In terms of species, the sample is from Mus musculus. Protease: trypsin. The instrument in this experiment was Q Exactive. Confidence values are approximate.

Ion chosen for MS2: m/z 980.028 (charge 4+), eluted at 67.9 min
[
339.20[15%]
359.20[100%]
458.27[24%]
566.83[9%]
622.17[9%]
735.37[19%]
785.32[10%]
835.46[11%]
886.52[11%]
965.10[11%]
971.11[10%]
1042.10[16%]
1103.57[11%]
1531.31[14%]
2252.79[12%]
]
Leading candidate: AGVAPLQVKVQGPKGLVEPVDVVDNADGTQTVNYVPSR
Probability: 60%
Observed mass: 3916.083 Da
Peak labels:
m/z 359.20: y3
m/z 458.27: y4
m/z 735.37: y6
m/z 1042.10: b21++
m/z 339.20: internal PLQ
m/z 886.52: b18++